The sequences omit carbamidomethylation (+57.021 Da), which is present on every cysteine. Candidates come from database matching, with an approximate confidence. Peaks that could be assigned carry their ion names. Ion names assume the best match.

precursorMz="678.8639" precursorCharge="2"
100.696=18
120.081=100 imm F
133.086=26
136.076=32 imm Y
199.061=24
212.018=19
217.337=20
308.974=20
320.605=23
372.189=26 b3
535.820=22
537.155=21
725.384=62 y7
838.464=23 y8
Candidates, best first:
1. (pyro)-QFLFISSAGIYK (90%)
PTMs: cyclisation to pyroglutamate on the N-terminus
Elemental formula: C67H97N13O17
Precursor error: +0.5 ppm
Explained intensity: 56%
Bonds covered: 3 of 11
Stretches of unproven order: Q1-L3, S6-K12

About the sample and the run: organism=Arabidopsis thaliana. The sample: material: seedlings; time: 14 days; extract: anti-GFP co-immunoprecipitate. Proteolysis was carried out with trypsin. Spectra from Q Exactive. Where isotope peaks gave a fragment's charge, it was converted to its singly charged m/z.